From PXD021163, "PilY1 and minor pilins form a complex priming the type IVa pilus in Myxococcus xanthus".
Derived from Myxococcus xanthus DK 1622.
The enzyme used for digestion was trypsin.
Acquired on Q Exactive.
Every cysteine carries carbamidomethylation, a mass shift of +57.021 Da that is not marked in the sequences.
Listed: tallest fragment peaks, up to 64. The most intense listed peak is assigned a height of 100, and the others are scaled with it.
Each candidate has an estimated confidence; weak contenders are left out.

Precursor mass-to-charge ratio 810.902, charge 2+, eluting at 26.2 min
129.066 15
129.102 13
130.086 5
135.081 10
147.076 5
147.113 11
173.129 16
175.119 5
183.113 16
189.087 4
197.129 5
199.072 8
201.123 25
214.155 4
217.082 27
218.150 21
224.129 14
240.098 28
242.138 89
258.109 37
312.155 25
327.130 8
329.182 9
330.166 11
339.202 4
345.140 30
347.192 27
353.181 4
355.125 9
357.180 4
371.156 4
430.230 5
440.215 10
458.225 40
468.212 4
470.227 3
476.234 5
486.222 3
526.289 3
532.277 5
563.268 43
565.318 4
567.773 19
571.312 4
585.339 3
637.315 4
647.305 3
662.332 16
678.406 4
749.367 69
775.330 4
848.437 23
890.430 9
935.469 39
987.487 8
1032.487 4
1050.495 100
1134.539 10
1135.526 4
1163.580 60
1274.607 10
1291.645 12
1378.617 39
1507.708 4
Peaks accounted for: 129.102 y1-H2O; 130.086 y1-NH3; 147.113 y1; 173.129 a2; 183.113 b2-H2O; 189.087 int SE-CO; 199.072 int SE-H2O; 201.123 b2; 217.082 int SE; 218.150 y2; 240.098 int EQ-H2O; 258.109 int EQ; 312.155 b3-H2O; 327.130 int SEQ-H2O; 329.182 y3-H2O; 330.166 b3; 345.140 int SEQ; 347.192 y3; 357.180 int QID; 430.230 a4; 440.215 b4-H2O; 458.225 b4; 476.234 y4; 486.222 int EQID; 563.268 y5; 571.312 b5; 637.315 y12-H2O^2+; 662.332 y6; 749.367 y7; 848.437 y8; 935.469 y9; 1032.487 y10-H2O; 1050.495 y10; 1163.580 y11; 1274.607 b12; 1291.645 y12; 1507.708 y14
Likeliest peptide: LSEQIDSVSVSEEAK
Probability: 0.99
Calculated mass: 1619.7890 Da; Share of listed intensity explained: 73%; Protein: Lipoprotein (MXAN_5683, Q1D0K2); Taxon: Myxococcus xanthus